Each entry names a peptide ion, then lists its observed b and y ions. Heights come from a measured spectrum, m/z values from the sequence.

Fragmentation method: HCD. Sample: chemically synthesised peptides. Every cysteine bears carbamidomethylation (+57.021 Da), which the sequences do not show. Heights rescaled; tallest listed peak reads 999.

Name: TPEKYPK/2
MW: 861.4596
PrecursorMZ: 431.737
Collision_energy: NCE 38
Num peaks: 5
147.113 999 y1
199.108 868 b2
244.166 141 y2
381.213 553 y6^2
664.366 369 y5

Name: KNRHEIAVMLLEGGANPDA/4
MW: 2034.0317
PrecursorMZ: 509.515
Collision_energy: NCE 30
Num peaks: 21
205.082 23 y2
302.135 351 y3
389.720 12 b6^2
416.178 26 y4
425.238 33 b7^2
435.920 19 b11^3
474.772 240 b8^2
478.934 42 b12^3
497.942 56 b13^3
516.949 21 b14^3
540.293 704 b9^2
596.835 999 b10^2
601.258 46 y7
653.377 366 b11^2
717.898 109 b12^2
730.300 28 y8
746.409 47 b13^2
774.919 145 b14^2
810.438 78 b15^2
867.459 25 b16^2
948.537 17 b8

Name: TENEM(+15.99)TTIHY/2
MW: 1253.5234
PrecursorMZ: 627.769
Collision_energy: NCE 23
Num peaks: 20
182.081 35 y1
231.098 663 b2
319.140 225 y2
345.140 94 b3
432.224 67 y3
455.702 24 y7^2
474.183 92 b4
512.724 464 y8^2
533.272 168 y4
537.232 167 b9^2
577.245 61 y9^2
621.218 74 b5
634.320 232 y5
722.266 31 b6
781.355 280 y6
823.314 16 b7
910.398 247 y7
936.398 26 b8
1024.440 999 y8
1153.483 22 y9

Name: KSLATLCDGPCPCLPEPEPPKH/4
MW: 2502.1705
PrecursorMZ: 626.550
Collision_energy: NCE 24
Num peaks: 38
156.077 140 y1
239.642 33 y4^2
307.697 21 b6^2
329.218 32 b3
352.690 147 y6^2
381.224 10 y3
387.713 16 b7^2
400.255 67 b4
434.217 133 y11^3
445.226 25 b8^2
465.738 90 y8^2
473.737 44 b9^2
478.277 182 y4
501.303 120 b5
519.911 197 y13^3
522.280 76 y9^2
538.918 92 y14^3
602.278 89 b11^2
614.387 160 b6
630.604 57 y16^3
650.821 999 y11^2
704.373 120 y6
730.820 109 b13^2
730.837 109 y12^2
774.418 53 b7
779.363 172 y13^2
787.362 29 b14^2
807.874 77 y14^2
865.387 121 y15^2
889.445 63 b8
900.410 15 b16^2
930.468 127 y8
945.403 38 y16^2
946.466 128 b9
1043.552 21 y9
1203.550 24 b11
1300.602 11 b12
1300.635 11 y11

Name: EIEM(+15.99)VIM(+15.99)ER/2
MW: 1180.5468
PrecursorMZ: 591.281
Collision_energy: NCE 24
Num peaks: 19
175.119 77 y1
243.134 175 b2
282.644 3 y4^2
304.162 191 y2
332.178 15 y5^2
372.177 72 b3
405.696 194 y6^2
451.197 687 y3
470.217 446 y7^2
519.212 72 b4
526.759 73 y8^2
564.281 999 y4
618.280 116 b5
663.349 527 y5
731.364 27 b6
810.385 313 y6
878.400 14 b7
939.427 393 y7
1007.442 5 b8

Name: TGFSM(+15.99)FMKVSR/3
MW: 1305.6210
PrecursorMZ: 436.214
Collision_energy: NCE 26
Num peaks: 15
159.076 302 b2
175.119 77 y1
262.151 95 y2
306.145 18 b3
361.219 144 y3
384.215 18 y6^2
457.733 182 y7^2
489.314 168 y4
501.249 938 y8^2
574.783 785 y9^2
603.294 999 y10^2
620.355 140 y5
767.423 186 y6
914.459 33 y7
1001.491 36 y8

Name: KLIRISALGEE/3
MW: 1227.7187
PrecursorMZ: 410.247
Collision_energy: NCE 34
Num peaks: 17
148.060 999 y1
242.186 21 b2
256.189 11 b4^2
277.103 6 y2
312.731 12 b5^2
334.124 3 y3
355.270 15 b3
356.247 49 b6^2
391.766 201 b7^2
448.308 84 b8^2
476.819 81 b9^2
511.371 29 b4
541.340 52 b10^2
624.456 14 b5
782.525 170 b7
895.609 23 b8
952.630 129 b9

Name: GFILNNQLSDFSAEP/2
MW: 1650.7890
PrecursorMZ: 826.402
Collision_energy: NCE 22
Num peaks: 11
116.071 999 y1
245.113 141 y2
318.181 183 b3
431.265 107 b4
545.308 78 b5
787.410 102 b7
900.494 181 b8
987.526 70 b9
1249.621 177 b11
1336.653 91 b12
1536.733 225 b14

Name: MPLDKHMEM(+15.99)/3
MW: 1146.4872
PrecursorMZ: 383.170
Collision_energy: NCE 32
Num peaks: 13
166.053 999 y1
295.096 171 y2
342.185 43 b3
346.149 36 y5^2
361.686 115 b6^2
426.136 131 y3
457.212 34 b4
508.731 177 y8^2
563.195 482 y4
691.290 298 y5
722.365 132 b6
806.317 566 y6
919.401 319 y7

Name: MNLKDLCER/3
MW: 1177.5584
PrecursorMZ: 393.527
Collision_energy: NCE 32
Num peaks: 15
175.119 197 y1
232.600 13 y3^2
246.091 54 b2
289.142 7 y4^2
304.162 148 y2
359.175 5 b3
410.703 245 y6^2
464.192 330 y3
467.245 80 y7^2
524.266 56 y8^2
577.276 484 y4
602.297 22 b5
692.303 999 y5
820.398 409 y6
933.482 21 y7

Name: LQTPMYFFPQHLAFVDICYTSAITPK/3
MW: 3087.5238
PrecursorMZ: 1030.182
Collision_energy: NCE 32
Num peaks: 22
147.113 137 y1
242.150 999 b2
244.166 696 y2
343.198 330 b3
345.213 455 y3
458.297 55 y4
529.334 84 y5
616.366 154 y6
717.414 109 y7
880.477 291 y8
1031.027 135 y18^2
1040.508 229 y9
1104.562 73 y19^2
1153.592 175 y10
1178.096 61 y20^2
1268.619 205 y11
1367.688 161 y12
1373.674 106 y23^2
1424.198 57 y24^2
1514.756 101 y13
1585.793 210 y14
1698.877 67 y15

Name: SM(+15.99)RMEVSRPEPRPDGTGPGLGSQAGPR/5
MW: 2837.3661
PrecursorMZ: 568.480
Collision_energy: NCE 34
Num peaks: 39
136.589 8 y2^2
165.100 10 y3^2
175.119 73 y1
196.092 10 b3^2
200.619 13 y4^2
235.075 6 b2
264.648 29 y5^2
272.172 65 y2
308.164 19 y6^2
329.193 400 y3
336.675 8 y7^2
391.176 13 b3
393.217 5 y8^2
400.230 618 y4
470.254 9 y10^2
497.234 41 b8^2
528.289 202 y5
562.268 97 b14^3
581.275 15 b15^3
610.282 97 b10^2
614.958 15 b16^3
615.321 158 y6
633.965 336 b17^3
635.313 40 y14^2
651.259 12 b5
666.316 31 b18^3
672.342 362 y7
685.323 999 b19^3
697.023 16 y21^3
723.018 144 b20^3
730.045 20 y22^3
742.025 167 b21^3
771.035 54 b22^3
773.060 12 y23^3
785.426 14 y8
810.416 9 y17^2
813.722 11 b23^3
842.448 26 y9
842.898 9 b14^2